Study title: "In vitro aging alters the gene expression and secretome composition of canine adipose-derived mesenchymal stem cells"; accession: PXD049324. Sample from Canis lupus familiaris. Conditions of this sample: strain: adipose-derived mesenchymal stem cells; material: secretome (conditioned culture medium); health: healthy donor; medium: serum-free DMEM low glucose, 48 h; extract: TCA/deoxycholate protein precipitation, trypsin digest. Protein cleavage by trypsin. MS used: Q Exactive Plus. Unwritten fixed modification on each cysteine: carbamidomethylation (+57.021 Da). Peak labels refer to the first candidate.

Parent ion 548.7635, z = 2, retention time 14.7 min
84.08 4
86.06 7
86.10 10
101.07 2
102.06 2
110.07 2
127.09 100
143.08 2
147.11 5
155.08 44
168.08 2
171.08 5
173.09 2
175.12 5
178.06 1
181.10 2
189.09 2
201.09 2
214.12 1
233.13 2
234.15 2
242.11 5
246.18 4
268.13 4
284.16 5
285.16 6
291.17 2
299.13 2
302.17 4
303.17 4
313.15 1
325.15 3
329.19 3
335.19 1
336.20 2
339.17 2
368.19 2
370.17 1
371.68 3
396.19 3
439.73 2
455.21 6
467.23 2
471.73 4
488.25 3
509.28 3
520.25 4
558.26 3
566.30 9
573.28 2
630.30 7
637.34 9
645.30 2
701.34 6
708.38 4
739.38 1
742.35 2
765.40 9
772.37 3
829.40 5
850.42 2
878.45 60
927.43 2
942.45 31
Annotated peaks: y1 (175.12) | y3 (329.19) | y5 (573.28) | y6 (630.30) | y7 (701.34) | y8 (772.37) | y9 (829.40) | y10 (942.45) | y10^2+ (471.73) | y11^2+ (520.25) | b2 (155.08) | b3 (268.13) | b4 (325.15) | b5 (396.19) | b6 (467.23) | y5-CH4SO (509.28) | y6-CH4SO (566.30) | y7-CH4SO (637.34) | y8-CH4SO (708.38) | y9-CH4SO (765.40) | y10-CH4SO (878.45) | y10-CH4SO^2+ (439.73) | y11-CH4SO^2+ (488.25) | a2 (127.09) | a5 (368.19) | internal AA (143.08) | internal P[+15.9949]G (171.08) | internal P[+15.9949]GA (242.11) | internal P[+15.9949]GAA (313.15) | internal PP[+15.9949]GA (339.17) | internal P[+15.9949]GAAG (370.17)
Rank 1: GPP[+15.9949]GAAGPM[+15.9949]GPR, leaning; alternatively GPP[+15.9949]GAAGP[+15.9949]MGPR, doubtful
Too few site-determining ions to place the modification firmly.
Protein: Collagen type III alpha 1 chain (COL3A1, A0A8C0MYN9)
Residues: 684-695
Species: Canis lupus